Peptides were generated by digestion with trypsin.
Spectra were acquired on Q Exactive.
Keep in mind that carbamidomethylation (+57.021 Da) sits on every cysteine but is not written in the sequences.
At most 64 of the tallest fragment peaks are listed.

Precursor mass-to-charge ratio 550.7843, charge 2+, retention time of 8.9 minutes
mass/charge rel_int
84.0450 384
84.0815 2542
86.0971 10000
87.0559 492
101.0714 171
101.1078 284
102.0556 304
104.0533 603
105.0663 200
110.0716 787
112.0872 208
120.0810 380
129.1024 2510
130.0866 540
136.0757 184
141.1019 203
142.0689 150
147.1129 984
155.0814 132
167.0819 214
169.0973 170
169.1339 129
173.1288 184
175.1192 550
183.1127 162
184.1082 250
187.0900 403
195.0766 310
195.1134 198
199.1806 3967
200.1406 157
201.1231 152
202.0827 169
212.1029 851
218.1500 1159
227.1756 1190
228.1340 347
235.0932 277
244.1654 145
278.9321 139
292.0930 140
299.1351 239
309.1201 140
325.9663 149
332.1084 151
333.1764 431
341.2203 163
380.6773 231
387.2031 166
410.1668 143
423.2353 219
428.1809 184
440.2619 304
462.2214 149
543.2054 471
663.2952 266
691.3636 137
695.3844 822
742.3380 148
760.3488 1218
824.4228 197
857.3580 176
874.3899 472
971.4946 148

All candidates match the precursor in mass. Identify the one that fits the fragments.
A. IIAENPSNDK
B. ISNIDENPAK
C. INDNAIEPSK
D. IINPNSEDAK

D fits best.

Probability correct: 99%
Matched peaks:
  147.1129 y1 +K
  218.1500 y2 +A
  333.1764 y3 +D
  462.2214 y4 +E
  663.2952 y6 +NS
  760.3488 y7 +P
  380.6773 y7^2
  874.3899 y8 +N
  227.1756 b2 +II
  341.2203 b3 +N
  129.1024 y1-H2O
  130.0866 y1-NH3
  200.1406 y2-H2O
  201.1231 y2-NH3
  742.3380 y7-H2O
  857.3580 y8-NH3
  199.1806 a2
  184.1082 internal NP-CO
  202.0827 internal NS
  212.1029 internal NP
  228.1340 internal IN
  299.1351 internal PNS
  332.1084 internal SED
  428.1809 internal PNSE
  543.2054 internal PNSED
  84.0450 immonium E-H2O
  84.0815 immonium K-NH3
  86.0971 immonium L/I
  87.0559 immonium N
  101.1078 immonium K
  102.0556 immonium E